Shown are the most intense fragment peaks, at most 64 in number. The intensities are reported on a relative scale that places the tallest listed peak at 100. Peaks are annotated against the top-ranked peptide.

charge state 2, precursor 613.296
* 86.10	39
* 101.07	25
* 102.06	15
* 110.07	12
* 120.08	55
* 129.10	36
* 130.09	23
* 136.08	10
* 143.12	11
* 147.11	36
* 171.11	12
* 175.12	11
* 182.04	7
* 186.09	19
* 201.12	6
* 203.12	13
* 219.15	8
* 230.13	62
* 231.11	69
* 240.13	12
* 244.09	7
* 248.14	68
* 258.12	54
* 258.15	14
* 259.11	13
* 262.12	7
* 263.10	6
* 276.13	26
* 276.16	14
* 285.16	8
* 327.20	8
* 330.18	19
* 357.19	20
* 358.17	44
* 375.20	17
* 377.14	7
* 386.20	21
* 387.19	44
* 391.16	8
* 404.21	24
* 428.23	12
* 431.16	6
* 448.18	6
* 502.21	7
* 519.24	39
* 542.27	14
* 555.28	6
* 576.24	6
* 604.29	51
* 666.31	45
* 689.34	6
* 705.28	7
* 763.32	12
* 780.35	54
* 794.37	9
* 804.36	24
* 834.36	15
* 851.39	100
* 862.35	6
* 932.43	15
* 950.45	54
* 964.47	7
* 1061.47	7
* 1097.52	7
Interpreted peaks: {"851.39": "y(7)", "248.14": "a(2)", "120.08": "imm. F", "258.12": "b(2)-18", "780.35": "y(6)", "604.29": "prec-18^2", "666.31": "y(5)", "387.19": "y(3)-17", "358.17": "b(3)-17", "519.24": "y(4)", "147.11": "y(1)", "129.10": "y(1)-18", "276.13": "b(2)", "101.07": "a(1)", "804.36": "b(7)-18", "404.21": "y(3)", "130.09": "y(1)-17", "386.20": "y(3)-18", "357.19": "b(3)-18", "186.09": "int(AN)", "375.20": "b(3)", "932.43": "b(8)-18", "102.06": "imm. E", "834.36": "y(7)-17", "258.15": "y(2)-18", "542.27": "b(5)-18", "259.11": "b(2)-17", "763.32": "y(6)-17", "428.23": "b(4)-18", "171.11": "int(VA)", "143.12": "int(VA-28)", "285.16": "int(VAN)", "391.16": "int(FDQ)", "262.12": "int(NF)", "244.09": "int(DQ)", "502.21": "y(4)-17", "1061.47": "b(9)-18", "1097.52": "y(9)", "377.14": "int(NFD)", "263.10": "int(FD)", "689.34": "b(6)-18", "448.18": "int(ANFD)"}
Interpretation: QFVANFDQEK
ID confidence: 0.99
Protein match: Apolipoprotein Bb, tandem duplicate 1 isoform X1 (apobb.1, A0A8M2B7H0); Position in protein: 2123-2132; Protein's organism: Danio rerio; Neutral mass: 1224.577 Da

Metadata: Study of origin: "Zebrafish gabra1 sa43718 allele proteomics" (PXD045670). Sampled organism(s): Danio rerio. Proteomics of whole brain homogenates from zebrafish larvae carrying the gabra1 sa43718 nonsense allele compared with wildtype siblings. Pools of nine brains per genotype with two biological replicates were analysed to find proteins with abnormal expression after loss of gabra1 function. The protein sample was treated with trypsin for digestion. Analysis was carried out on Q Exactive.